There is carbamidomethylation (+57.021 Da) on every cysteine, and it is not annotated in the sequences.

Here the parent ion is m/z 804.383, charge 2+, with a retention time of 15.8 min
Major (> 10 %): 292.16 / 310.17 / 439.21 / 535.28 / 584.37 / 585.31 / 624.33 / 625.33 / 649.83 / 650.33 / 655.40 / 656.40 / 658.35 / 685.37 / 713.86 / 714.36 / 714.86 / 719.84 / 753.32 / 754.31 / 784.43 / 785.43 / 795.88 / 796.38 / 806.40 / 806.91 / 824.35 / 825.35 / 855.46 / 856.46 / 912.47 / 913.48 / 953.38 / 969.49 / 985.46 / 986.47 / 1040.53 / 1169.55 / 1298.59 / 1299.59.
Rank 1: AVVDKAAEAGGAEEQY
Assignment confidence: 99%
Modified residues: none
Matched intensity: 59%
Bond coverage: 10 of 15
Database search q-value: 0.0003
Neutral mass: 1606.751 Da
Order not shown by the fragments: A1-A6
Peak annotations: 310.17: y2 | 439.21: y3 | 753.32: y7 | 824.35: y8 | 953.38: y9 | 584.37: b6 | 655.40: b7 | 784.43: b8 | 855.46: b9 | 912.47: b10 | 969.49: b11 | 1040.53: b12 | 1169.55: b13 | 1298.59: b14 | 649.83: b14++ | 713.86: b15++ | 292.16: y2-H2O | 656.40: b7 13C | 754.31: y7 13C | 785.43: b8 13C | 825.35: y8 13C | 856.46: b9 13C | 1299.59: b14 13C

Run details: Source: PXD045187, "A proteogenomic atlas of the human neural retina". The sample analysed here came from Homo sapiens. Conditions of this sample: material: neural retina; clinical group: healthy (no visual impairment). Proteins were digested with chymotrypsin. These spectra were measured on timsTOF Pro 2. Low-resolution MS/MS; allow 0.5 m/z on fragment masses.